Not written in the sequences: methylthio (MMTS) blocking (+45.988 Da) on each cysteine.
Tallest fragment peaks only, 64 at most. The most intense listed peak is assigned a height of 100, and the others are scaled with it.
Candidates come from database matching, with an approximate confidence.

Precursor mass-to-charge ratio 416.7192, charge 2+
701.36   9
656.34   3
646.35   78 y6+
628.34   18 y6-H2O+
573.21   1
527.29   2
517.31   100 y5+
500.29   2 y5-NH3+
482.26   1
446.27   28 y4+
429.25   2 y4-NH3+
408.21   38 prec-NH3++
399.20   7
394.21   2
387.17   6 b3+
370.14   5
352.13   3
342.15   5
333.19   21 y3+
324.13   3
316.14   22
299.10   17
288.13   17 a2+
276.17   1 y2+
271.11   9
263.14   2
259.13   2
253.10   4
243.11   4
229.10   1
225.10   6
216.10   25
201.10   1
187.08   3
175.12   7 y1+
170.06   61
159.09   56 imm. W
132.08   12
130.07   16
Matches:
- WEALGTR [confident, 99%]
Calculated mass: 831.4239 Da
Mass error: -0.1 ppm
Matched intensity: 62%
Backbone bonds with an ion: 6 of 6
Neutral mass: 831.424 Da

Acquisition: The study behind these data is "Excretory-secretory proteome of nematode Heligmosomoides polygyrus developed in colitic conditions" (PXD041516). The sample is from Heligmosomoides polygyrus bakeri. The protein sample was treated with trypsin for digestion. The data come from LTQ Orbitrap Elite.